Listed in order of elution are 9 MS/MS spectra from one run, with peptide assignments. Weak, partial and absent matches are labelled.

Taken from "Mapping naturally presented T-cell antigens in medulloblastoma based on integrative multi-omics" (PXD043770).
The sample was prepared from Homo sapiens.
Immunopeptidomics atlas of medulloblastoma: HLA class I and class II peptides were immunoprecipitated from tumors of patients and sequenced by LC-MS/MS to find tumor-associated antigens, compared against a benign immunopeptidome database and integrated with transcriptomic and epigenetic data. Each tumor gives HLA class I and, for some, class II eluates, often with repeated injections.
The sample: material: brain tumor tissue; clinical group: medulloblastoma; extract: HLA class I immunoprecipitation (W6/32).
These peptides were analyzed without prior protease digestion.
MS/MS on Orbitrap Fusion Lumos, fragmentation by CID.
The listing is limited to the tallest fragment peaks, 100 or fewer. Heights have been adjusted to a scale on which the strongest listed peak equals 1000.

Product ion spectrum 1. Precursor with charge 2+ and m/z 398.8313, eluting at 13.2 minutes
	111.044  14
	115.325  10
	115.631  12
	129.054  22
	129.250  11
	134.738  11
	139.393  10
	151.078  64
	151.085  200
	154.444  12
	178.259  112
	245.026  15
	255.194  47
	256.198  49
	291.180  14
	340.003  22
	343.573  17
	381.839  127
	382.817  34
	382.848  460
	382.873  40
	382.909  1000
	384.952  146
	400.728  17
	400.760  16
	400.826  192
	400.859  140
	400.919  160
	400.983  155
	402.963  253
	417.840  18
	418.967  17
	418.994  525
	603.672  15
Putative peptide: no reliable match

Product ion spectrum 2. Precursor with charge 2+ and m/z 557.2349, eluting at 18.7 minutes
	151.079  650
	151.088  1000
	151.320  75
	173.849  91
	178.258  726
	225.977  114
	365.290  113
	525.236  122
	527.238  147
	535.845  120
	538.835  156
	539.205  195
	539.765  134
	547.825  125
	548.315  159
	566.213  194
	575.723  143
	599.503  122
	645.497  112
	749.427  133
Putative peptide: unknown

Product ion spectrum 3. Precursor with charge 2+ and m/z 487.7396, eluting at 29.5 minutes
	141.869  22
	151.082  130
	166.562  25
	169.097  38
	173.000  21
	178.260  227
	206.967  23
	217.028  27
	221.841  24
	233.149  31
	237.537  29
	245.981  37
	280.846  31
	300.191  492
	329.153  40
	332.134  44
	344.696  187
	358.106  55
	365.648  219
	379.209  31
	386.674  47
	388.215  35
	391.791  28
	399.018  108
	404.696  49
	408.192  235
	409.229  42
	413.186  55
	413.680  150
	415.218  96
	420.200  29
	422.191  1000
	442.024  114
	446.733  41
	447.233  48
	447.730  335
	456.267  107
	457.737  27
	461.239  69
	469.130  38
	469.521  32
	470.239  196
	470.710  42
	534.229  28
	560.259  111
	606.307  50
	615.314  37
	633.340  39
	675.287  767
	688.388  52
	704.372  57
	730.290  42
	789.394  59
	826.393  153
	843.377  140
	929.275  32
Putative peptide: NAM[Oxidation]RADPAL
Assignment confidence: 90%
Other possibilities: n/a
Elemental formula: C39H67N13O14S
Calculated monoisotopic mass: 973.4651 Da
Intensity explained: 47%
Fragment annotation:
b_8++: 422.191
b_6+: 675.287
y_3+: 300.191
b_8-NH3++: 413.680
b_8+: 843.377
b_5+: 560.259
y_4+: 415.218
y_7+: 789.394
b_8-H2O++: 413.186
b_7++: 386.674
internal PA: 169.097

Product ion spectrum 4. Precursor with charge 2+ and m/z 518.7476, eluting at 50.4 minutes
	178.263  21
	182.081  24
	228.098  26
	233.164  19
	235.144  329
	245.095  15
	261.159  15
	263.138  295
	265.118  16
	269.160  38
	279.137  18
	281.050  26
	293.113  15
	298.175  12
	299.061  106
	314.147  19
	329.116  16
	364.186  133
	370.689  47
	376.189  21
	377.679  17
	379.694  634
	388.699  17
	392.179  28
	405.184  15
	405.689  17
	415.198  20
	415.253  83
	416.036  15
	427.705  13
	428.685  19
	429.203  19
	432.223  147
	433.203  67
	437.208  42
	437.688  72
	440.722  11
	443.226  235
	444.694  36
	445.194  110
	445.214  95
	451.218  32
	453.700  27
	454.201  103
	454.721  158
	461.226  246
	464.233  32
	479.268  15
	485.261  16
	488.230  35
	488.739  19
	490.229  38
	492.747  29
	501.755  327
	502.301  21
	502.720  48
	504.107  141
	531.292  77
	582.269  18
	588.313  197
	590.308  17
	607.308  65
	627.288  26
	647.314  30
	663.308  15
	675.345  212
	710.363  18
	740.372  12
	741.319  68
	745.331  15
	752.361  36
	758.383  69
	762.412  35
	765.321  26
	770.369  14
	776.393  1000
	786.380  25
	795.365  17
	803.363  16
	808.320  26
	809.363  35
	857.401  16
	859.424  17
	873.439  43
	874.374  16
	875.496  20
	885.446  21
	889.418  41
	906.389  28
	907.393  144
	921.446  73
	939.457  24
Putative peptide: unassigned

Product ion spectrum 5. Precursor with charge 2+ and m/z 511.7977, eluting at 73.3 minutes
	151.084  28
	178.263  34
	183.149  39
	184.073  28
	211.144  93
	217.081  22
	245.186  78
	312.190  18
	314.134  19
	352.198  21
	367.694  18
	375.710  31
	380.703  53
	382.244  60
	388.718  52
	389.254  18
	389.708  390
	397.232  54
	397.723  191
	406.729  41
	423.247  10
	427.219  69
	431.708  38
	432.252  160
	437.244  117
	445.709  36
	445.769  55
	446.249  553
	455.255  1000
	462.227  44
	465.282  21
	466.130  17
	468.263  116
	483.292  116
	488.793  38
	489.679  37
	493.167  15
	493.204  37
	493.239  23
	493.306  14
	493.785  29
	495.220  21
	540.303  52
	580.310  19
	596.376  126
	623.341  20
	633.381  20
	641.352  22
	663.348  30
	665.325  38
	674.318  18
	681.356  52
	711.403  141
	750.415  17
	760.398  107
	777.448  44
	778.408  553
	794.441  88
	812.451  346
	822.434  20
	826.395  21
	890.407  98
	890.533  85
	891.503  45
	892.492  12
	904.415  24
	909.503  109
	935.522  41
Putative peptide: none found

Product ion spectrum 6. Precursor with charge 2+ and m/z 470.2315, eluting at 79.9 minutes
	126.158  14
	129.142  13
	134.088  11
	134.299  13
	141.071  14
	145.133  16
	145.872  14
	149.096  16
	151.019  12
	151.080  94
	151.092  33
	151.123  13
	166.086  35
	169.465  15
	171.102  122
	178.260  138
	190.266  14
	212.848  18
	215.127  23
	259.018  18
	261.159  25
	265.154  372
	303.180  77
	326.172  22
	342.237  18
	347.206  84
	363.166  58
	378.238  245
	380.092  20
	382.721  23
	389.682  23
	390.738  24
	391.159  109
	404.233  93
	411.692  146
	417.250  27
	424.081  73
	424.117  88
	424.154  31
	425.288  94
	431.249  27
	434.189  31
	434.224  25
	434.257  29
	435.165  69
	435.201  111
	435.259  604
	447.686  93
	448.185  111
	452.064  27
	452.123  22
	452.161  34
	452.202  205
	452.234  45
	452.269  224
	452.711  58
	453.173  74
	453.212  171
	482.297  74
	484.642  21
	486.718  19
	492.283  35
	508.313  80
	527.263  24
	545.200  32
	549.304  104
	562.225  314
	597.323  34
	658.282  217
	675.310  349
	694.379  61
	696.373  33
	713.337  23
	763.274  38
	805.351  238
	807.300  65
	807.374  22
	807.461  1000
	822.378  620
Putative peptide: AGDFGNIFV
Assignment confidence: 95%
Other possibilities: n/a
Elemental formula: C44H62N10O13
Calculated monoisotopic mass: 938.4498 Da
Intensity explained: 37%
Fragment annotation:
b_8+: 822.378
y_2+: 265.154
b_7+: 675.310
b_6+: 562.225
y_3+: 378.238
b_8-NH3+: 805.351
b_7-NH3+: 658.282
b_5+: 448.185
b_4+: 391.159
y_5+: 549.304
a_4+: 363.166
y_4+: 492.283
y_6+: 696.373
b_6-NH3+: 545.200

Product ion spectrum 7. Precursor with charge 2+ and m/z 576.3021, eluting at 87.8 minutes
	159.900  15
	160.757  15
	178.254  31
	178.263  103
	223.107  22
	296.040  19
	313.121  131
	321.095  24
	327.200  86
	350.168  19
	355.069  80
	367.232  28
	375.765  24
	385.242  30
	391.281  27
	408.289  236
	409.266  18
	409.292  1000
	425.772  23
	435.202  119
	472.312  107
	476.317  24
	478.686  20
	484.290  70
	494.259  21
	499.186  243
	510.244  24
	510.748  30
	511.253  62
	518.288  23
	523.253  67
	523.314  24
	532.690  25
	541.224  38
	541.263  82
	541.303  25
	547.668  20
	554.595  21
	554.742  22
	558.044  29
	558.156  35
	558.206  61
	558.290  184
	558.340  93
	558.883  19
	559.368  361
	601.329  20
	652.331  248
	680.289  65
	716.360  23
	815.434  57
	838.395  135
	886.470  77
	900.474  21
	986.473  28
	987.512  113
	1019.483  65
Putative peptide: no peptide assigned

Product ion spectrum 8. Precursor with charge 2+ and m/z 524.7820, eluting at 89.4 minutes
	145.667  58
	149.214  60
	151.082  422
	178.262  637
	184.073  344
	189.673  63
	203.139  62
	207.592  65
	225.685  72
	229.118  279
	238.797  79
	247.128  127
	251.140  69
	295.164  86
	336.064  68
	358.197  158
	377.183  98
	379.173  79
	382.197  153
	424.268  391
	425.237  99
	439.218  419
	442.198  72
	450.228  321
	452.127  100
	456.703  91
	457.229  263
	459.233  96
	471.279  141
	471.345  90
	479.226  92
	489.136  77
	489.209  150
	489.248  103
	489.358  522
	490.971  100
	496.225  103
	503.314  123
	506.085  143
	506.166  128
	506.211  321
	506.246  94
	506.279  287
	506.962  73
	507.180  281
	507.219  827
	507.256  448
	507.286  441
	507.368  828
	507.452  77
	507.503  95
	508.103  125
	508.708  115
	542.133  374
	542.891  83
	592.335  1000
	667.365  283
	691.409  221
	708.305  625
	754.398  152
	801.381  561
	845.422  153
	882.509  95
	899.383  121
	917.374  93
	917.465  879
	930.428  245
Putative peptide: EVDLPISYL
Assignment confidence: 90%
Other possibilities: n/a
Elemental formula: C49H77N9O16
Calculated monoisotopic mass: 1047.5488 Da
Intensity explained: 23%
Fragment annotation:
y_5+: 592.335
b_8+: 917.465
b_4-H2O+: 439.218
b_6+: 667.365
b_2+: 229.118
b_4+: 457.229
y_3+: 382.197
b_7+: 754.398
internal VDLP: 425.237
y_2+: 295.164

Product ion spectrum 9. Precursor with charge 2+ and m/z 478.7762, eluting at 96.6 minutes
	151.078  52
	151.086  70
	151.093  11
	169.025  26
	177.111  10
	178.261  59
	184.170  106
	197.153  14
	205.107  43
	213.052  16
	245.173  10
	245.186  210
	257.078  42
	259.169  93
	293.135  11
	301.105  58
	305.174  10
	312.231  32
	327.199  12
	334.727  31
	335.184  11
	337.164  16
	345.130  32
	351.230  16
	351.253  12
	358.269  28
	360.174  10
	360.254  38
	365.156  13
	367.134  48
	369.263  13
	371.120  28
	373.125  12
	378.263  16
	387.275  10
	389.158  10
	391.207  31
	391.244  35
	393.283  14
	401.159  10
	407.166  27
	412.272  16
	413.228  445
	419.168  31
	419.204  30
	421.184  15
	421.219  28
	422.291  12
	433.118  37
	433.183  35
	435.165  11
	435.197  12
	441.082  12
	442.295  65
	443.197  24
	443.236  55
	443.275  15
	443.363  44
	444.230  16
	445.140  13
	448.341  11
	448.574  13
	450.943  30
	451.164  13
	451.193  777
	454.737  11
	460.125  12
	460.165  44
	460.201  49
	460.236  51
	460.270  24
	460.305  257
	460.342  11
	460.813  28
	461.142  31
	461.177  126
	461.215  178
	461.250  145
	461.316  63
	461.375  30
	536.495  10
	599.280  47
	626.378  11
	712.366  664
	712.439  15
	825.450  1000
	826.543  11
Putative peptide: unidentified